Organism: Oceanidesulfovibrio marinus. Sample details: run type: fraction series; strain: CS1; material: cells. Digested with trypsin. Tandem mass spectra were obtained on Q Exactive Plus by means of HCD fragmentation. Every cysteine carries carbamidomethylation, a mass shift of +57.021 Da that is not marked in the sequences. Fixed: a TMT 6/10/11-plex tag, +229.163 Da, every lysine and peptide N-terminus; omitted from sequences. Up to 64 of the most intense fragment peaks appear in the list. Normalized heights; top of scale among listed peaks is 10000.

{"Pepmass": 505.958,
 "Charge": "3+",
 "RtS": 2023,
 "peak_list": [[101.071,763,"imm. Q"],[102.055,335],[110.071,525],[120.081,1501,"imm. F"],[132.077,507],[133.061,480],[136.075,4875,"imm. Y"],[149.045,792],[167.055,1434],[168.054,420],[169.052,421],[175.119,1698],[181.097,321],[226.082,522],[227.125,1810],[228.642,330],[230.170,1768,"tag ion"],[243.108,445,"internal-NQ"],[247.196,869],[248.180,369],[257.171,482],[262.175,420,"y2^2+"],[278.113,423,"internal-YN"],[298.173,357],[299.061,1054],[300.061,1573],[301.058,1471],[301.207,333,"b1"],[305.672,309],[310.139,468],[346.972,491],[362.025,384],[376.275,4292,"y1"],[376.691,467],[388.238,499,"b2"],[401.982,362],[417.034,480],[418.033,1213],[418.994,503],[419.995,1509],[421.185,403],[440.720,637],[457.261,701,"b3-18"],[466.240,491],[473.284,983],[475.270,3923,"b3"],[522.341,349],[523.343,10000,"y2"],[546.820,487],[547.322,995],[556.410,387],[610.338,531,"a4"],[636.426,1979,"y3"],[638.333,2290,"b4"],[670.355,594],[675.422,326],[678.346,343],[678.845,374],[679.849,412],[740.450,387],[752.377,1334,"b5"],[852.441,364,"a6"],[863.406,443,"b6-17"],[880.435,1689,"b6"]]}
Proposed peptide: ASSYNQIFK
Estimated confidence: 99%
Chemical formula: C64[13C]8H112N14[15N]2O19; Monoisotopic mass: 1514.8499 Da; Share of listed intensity explained: 57%; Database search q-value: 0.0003; From protein: Putative sulfate exporter family transporter (DQK91_12760, A0A6P1ZIS2)